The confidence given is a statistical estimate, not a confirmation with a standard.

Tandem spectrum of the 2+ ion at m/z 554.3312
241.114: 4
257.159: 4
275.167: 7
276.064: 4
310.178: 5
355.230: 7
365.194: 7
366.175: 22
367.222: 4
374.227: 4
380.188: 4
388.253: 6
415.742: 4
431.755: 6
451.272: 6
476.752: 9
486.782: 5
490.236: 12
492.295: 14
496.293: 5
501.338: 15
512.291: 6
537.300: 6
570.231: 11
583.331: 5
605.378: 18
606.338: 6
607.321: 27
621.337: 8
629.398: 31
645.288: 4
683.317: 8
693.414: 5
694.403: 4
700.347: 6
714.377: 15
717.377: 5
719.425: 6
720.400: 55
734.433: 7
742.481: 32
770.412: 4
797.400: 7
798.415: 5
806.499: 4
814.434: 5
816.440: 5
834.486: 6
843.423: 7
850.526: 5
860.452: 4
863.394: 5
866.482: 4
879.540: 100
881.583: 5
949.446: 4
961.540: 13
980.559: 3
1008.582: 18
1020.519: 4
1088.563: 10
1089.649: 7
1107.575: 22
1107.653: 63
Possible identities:
#1 VQ[Deamidated]HIQLLQK | 99%
Elemental formula: C50H86N14O14
Calculated monoisotopic mass: 1106.6448 Da
Mass error: +2.8 ppm
Share of listed intensity explained: 58%
Bond coverage: 8 of 8
Protein match: Fibrinogen alpha chain (FGA, P02671)
Protein's organism: Homo sapiens
Neutral mass: 1106.648 Da
Peak assignments: 257.159 -> y2-H2O | 275.167 -> y2 | 355.230 -> internal IQL | 366.175 -> b3 | 388.253 -> y3 | 431.755 -> y7-NH3 2+ | 492.295 -> internal HIQL | 501.338 -> y4 | 607.321 -> b5 | 629.398 -> y5 | 720.400 -> b6 | 742.481 -> y6 | 879.540 -> y7 | 961.540 -> b8 | 1008.582 -> y8 | 1107.653 -> parent

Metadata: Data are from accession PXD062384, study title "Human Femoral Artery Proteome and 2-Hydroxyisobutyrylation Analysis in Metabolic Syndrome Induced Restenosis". Species: Homo sapiens. Protease: trypsin. Mass spectrometer: timsTOF Pro. Processing: isotope clusters collapsed and converted to charge 1; other peaks left as measured.